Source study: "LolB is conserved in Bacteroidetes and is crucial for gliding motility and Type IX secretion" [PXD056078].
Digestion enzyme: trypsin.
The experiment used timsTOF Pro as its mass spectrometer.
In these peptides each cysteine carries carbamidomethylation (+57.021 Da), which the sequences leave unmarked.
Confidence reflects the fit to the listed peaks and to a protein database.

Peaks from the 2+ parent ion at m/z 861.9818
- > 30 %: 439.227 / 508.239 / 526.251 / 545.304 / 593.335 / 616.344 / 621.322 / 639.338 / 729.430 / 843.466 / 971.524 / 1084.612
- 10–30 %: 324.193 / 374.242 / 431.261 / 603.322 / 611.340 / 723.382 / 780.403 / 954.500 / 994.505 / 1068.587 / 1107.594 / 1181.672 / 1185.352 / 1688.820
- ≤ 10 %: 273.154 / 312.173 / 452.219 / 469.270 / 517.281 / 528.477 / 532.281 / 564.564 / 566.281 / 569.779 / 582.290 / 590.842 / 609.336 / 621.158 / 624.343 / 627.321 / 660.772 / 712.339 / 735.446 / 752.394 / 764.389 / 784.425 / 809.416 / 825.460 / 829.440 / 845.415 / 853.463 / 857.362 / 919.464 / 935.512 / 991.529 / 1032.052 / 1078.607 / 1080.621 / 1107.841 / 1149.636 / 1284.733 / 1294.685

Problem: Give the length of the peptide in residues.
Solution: The peptide has 16 residues.

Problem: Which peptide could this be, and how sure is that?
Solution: (pyro)-QIVDSILQNIANGNLK [90%]

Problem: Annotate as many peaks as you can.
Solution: 621.322 = b6-H2O, 843.466 = y8, 508.239 = b5-H2O, 616.344 = y6, 1084.612 = y10, 526.251 = b5, 545.304 = y5, 729.430 = y7, 639.338 = b6, 971.524 = y9, 439.227 = b4, 611.340 = a6, 1107.594 = b10, 324.193 = b3, 374.242 = y3, 431.261 = y4, 954.500 = y9-NH3, 994.505 = b9, 590.842 = y11-NH3++, 853.463 = precursor-NH3++, 1284.733 = y12

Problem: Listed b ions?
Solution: b3, b4, b5, b6, b9 and b10.